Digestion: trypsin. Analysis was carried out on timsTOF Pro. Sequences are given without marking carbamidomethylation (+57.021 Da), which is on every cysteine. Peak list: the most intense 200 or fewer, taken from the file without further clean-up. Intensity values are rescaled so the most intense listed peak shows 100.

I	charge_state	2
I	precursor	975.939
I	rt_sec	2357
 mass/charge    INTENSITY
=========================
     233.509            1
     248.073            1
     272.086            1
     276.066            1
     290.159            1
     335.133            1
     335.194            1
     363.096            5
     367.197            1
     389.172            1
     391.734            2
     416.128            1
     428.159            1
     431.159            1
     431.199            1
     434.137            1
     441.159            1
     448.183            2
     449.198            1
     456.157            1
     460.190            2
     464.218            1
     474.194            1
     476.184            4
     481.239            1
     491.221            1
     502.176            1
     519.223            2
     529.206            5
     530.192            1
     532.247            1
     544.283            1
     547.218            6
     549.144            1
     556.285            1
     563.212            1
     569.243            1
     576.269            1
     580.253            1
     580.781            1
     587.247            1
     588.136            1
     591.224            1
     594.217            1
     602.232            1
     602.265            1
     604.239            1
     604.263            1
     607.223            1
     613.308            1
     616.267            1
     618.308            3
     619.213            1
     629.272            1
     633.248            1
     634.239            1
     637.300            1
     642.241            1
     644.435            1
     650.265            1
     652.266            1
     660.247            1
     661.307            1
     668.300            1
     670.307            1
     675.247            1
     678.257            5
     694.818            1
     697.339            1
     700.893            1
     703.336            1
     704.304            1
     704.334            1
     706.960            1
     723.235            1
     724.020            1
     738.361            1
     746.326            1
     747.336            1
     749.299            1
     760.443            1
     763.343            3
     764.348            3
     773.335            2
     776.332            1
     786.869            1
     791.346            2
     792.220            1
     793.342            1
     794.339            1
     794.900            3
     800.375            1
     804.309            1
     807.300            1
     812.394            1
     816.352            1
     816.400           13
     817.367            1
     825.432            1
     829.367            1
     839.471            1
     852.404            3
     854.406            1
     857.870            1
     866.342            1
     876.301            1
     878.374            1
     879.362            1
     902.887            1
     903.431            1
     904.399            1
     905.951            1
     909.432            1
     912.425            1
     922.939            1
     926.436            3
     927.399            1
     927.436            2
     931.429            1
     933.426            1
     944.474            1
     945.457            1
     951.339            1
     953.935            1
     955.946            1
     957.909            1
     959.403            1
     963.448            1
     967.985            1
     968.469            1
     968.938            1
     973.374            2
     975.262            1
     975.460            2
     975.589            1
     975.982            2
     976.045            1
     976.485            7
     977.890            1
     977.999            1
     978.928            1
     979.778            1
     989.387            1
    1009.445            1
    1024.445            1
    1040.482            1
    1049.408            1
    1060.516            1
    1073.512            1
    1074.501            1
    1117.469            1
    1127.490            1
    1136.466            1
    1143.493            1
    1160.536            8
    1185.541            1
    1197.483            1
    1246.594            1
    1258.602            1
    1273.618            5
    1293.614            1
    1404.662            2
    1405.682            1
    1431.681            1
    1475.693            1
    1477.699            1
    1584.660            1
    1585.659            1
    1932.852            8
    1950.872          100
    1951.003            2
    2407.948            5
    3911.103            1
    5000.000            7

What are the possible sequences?
SCDLAMLSEQPTHNGYK (very high)

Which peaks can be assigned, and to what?
  248.073 b2+
  335.133 int(NGY)
  363.096 b3+
  367.197 y3+
  431.199 int(DLAM)
  448.183 a4+
  464.218 y4-NH3+
  476.184 b4+
  481.239 y4+
  519.223 a5+
  529.206 b5-H2O+
  547.218 b5+
  580.781 y10++
  618.308 y5+
  650.265 a6+
  660.247 b6-H2O+
  678.257 b6+
  738.361 y13++
  763.343 a7+
  764.348 a7+ M+1
  773.335 b7-H2O+
  791.346 b7+
  794.900 y14++
  816.400 y7+
  852.404 y15++
  878.374 b8+
  902.887 b16++
  926.436 y8-H2O+
  927.436 y8-H2O+ M+1
  944.474 y8+
  1073.512 y9+
  1117.469 b10-H2O+
  1143.493 y10-NH3+
  1160.536 y10+
  1273.618 y11+
  1404.662 y12+
  1475.693 y13+
  1584.660 b14+
  1585.659 b14+ M+1
  1950.872 precursor+

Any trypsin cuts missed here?
No, none.